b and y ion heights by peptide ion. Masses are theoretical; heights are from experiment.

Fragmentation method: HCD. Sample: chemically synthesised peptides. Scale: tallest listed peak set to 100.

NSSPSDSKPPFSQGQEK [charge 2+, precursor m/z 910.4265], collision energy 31
147.11: 2 y1,
202.08: 16 b2,
276.16: 3 y2,
289.11: 3 b3,
461.24: 7 y4,
509.25: 3 y9++,
573.30: 2 y10++,
588.23: 3 b6,
589.29: 3 y5,
616.82: 2 y11++,
674.33: 2 y12++,
675.26: 2 b7,
676.33: 6 y6,
717.85: 1 y13++,
766.37: 27 y14++,
803.35: 4 b8,
809.89: 10 y15++,
823.39: 3 y7,
853.41: 4 y16++,
900.41: 1 b9,
920.45: 12 y8,
1017.50: 100 y9,
1145.59: 7 y10,
1232.63: 10 y11,
1347.65: 2 y12,
1434.69: 4 y13,
1531.74: 12 y14

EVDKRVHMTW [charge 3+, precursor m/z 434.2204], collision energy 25
205.10: 100 y1,
229.12: 3 b2,
306.14: 36 y2,
344.15: 1 b3,
432.74: 16 b7++,
437.19: 3 y3,
479.26: 20 y7++,
498.26: 29 b8++,
536.77: 23 y8++,
548.78: 83 b9++,
586.31: 13 y9++

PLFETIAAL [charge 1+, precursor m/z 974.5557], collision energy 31
211.14: 81 b2,
358.21: 63 b3,
487.26: 100 b4,
588.30: 86 b5,
701.39: 15 b6,
772.42: 23 b7

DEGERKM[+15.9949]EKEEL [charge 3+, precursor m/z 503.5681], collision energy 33
132.10: 19 y1,
245.08: 28 b2,
261.14: 1 y2,
302.10: 3 b3,
390.19: 1 y3,
431.14: 1 b4,
518.28: 2 y4,
539.78: 10 y8++,
560.26: 2 b9++,
604.30: 5 y9++,
632.81: 100 y10++,
647.32: 1 y5,
689.30: 12 b11++,
697.34: 15 y11++,
715.34: 1 b6

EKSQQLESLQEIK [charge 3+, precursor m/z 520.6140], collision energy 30
147.11: 14 y1,
258.14: 2 b2,
259.15: 1 y4++,
260.20: 16 y2,
301.15: 4 b5++,
315.69: 3 y5++,
357.69: 2 b6++,
359.21: 2 y6++,
389.24: 13 y3,
422.21: 1 b7++,
473.24: 7 b4,
517.30: 33 y4,
586.30: 2 b10++,
601.29: 22 b5,
630.38: 23 y5,
714.38: 6 b6,
715.90: 2 y12++,
717.41: 100 y6,
843.42: 2 b7,
846.46: 72 y7,
930.45: 2 b8,
959.54: 14 y8,
1087.60: 1 y9

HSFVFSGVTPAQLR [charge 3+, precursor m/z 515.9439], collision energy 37
175.12: 13 y1,
225.10: 16 b2,
288.20: 5 y2,
292.68: 31 y5++,
343.20: 3 y6++,
372.17: 13 b3,
416.26: 10 y3,
471.24: 28 b4,
481.74: 2 b9++,
487.30: 26 y4,
584.35: 100 y5,
618.30: 7 b5,
685.40: 27 y6,
705.34: 2 b6,
762.36: 19 b7,
784.47: 2 y7,
841.49: 4 y8,
861.43: 5 b8,
928.52: 3 y9

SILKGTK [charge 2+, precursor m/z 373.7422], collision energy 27
147.11: 6 y1,
201.12: 24 b2,
248.16: 2 y2,
273.68: 6 y5++,
305.18: 21 y3,
314.21: 2 b3,
330.23: 9 y6++,
433.28: 17 y4,
546.36: 100 y5,
600.37: 2 b6,
659.45: 2 y6

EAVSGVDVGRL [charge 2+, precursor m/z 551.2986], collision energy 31
201.09: 39 b2,
288.20: 1 y2,
300.16: 6 b3,
329.70: 1 y6++,
345.22: 12 y3,
401.72: 2 y8++,
444.21: 2 b5,
444.29: 25 y4,
451.26: 1 y9++,
559.32: 44 y5,
658.39: 13 y6,
715.41: 48 y7,
802.44: 100 y8,
901.51: 20 y9,
972.55: 2 y10

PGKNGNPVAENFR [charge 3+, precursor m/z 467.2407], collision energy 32
175.12: 6 y1,
283.18: 3 b3,
284.65: 2 b6++,
322.19: 1 y2,
333.17: 14 b7++,
382.71: 2 b8++,
397.22: 2 b4,
416.72: 7 y7++,
436.23: 9 y3,
454.24: 5 b5,
565.27: 13 y4,
568.28: 14 b6,
623.32: 2 y11++,
636.31: 100 y5,
651.83: 2 y12++,
735.38: 13 y6,
832.43: 13 y7